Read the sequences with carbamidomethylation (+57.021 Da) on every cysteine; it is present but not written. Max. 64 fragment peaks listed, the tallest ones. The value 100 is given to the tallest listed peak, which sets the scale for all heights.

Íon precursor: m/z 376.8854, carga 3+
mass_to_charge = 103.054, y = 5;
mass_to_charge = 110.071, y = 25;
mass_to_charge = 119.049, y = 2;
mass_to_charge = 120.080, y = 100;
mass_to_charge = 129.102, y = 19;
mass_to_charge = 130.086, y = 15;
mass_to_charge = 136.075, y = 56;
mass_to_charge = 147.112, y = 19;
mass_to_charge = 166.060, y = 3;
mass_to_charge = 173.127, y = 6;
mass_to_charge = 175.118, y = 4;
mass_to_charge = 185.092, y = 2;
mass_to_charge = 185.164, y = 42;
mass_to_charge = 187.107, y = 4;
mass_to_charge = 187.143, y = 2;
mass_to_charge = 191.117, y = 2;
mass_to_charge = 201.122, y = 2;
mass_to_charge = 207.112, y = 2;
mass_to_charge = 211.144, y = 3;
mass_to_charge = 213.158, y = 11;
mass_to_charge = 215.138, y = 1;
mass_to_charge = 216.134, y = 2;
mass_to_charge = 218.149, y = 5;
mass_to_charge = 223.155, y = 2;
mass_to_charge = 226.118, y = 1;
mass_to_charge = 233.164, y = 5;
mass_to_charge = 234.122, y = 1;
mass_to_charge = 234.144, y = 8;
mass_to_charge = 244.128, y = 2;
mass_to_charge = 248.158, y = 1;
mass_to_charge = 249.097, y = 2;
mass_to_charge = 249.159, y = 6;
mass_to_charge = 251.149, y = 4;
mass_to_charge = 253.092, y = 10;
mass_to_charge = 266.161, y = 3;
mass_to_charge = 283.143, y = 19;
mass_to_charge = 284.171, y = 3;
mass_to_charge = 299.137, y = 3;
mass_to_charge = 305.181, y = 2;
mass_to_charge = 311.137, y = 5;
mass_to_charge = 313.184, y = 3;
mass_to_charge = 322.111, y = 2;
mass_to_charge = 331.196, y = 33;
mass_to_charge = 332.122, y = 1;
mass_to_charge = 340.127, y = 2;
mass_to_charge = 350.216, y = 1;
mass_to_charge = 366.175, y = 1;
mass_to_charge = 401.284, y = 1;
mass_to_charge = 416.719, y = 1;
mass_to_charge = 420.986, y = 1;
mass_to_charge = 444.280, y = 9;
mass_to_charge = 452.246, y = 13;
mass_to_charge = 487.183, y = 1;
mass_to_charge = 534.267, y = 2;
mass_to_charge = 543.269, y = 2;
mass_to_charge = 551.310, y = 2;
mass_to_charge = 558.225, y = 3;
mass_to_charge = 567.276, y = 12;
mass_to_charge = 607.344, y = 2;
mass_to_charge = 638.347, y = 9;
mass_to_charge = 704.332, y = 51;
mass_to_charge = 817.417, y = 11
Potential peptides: {"VIVIHDSFAK": "99%"}
Modified residues: none; Elemental formula: C53H85N13O14; Calculated mass: 1127.6339 Da; Mass error: +0.4 ppm; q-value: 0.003; Stretches of unproven order: V1-I2, S7-F8
Peak annotations:
147.112 y1+
218.149 y2+
452.246 y4+
567.276 y5+
704.332 y6+
817.417 y7+
213.158 b2+
129.102 y1-H2O+
130.086 y1-NH3+
201.122 y2-NH3+
185.164 a2+
223.155 int IH-CO
251.149 int IH
253.092 int HD
350.216 int VIH
366.175 int IHD
110.071 H immonium
120.080 F immonium

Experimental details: The sample was digested using trypsin. The experiment used Q Exactive as its mass spectrometer. Fragment peaks have been charge-reduced to 1+ wherever their charge could be determined.